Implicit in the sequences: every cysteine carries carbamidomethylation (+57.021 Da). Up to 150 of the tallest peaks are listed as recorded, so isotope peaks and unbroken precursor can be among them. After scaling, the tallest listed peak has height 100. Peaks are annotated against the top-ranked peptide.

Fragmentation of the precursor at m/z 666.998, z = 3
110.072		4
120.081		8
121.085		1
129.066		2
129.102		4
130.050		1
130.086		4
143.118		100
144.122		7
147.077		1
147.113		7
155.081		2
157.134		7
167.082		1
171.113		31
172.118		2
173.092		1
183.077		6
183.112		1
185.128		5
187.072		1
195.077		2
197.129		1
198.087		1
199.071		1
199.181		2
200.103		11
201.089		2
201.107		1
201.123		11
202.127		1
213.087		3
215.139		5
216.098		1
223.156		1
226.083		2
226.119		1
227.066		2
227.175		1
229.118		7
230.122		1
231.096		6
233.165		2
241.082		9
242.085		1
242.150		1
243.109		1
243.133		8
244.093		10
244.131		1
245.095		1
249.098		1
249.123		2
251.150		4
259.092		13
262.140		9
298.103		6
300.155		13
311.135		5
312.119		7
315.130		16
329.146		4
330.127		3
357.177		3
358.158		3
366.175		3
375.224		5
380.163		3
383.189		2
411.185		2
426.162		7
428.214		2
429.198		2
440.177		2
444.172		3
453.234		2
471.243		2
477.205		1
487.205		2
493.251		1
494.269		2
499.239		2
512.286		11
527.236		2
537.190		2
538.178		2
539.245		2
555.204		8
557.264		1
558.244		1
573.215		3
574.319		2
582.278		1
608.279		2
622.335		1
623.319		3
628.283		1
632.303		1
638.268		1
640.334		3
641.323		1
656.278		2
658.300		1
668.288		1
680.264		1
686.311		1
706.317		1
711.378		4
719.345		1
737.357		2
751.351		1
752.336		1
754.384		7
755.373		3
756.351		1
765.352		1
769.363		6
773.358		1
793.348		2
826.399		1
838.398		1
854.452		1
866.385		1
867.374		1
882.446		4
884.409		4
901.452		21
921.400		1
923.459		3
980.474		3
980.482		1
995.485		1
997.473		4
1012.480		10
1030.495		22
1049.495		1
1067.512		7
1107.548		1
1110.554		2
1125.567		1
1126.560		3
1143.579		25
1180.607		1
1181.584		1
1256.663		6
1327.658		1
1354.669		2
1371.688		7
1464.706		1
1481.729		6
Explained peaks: 147.113 -> y1, 262.140 -> y2, 375.224 -> y3, 512.286 -> y4, 754.384 -> y6, 901.452 -> y7, 1030.495 -> y8, 1143.579 -> y9, 1256.663 -> y10, 1371.688 -> y11, 171.113 -> b2, 300.155 -> b3, 429.198 -> b4, 129.102 -> y1-H2O, 130.086 -> y1-NH3, 244.131 -> y2-H2O, 494.269 -> y4-H2O, 622.335 -> y5-H2O, 623.319 -> y5-NH3, 737.357 -> y6-NH3, 1012.480 -> y8-H2O, 1125.567 -> y9-H2O, 1126.560 -> y9-NH3, 1354.669 -> y11-NH3, 1481.729 -> y12-H2O, 411.185 -> b4-H2O, 838.398 -> b8-H2O, 143.118 -> a2, 173.092 -> internal EA-CO, 183.077 -> internal EA-H2O, 199.181 -> internal IL-CO, 200.103 -> internal AQ, 201.089 -> internal EA, 201.123 -> internal DI-CO, 215.139 -> internal LE-CO, 216.098 -> internal QD-CO, 223.156 -> internal HL-CO, 227.175 -> internal IL, 229.118 -> internal DI, 231.096 -> internal EE-CO, 241.082 -> internal EE-H2O, 243.109 -> internal NQ, 243.133 -> internal LE, 244.093 -> internal QD, 251.150 -> internal HL, 259.092 -> internal EE, 311.135 -> internal EAQ-H2O, 312.119 -> internal EEA-H2O, 315.130 -> internal AQD, 329.146 -> internal EAQ, 330.127 -> internal EEA, 357.177 -> internal QDI, 366.175 -> internal HLD, 428.214 -> internal AQDI, 444.172 -> internal EAQD, 471.243 -> internal DILE, 493.251 -> internal NQHL, 527.236 -> internal FNQH, 110.072 -> H immonium, 120.081 -> F immonium, 121.085 -> F immonium 13C, 144.122 -> a2 13C, 172.118 -> b2 13C, 201.107 -> internal AQ 13C, 202.127 -> internal DI-CO 13C, 230.122 -> internal DI 13C, 242.085 -> internal EE-H2O 13C, 245.095 -> internal QD 13C
Peptide matches:
1) GLEEAQDILEFNQHLDK	very strong
Calculated monoisotopic mass: 1997.9694 Da
Intensity explained: 74%

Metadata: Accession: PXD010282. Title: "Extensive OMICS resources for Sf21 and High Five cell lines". The study covers Spodoptera frugiperda and Trichoplusia ni. Experimental condition: strain: Sf21; material: cells; extract: tryptic peptides, high pH reversed-phase prefractionated; method: MaxQuant Andromeda peak list, HCD FTMS. The proteins had been digested by trypsin. Multiply charged fragments may be listed at their singly charged m/z, since the data were charge-deconvoluted.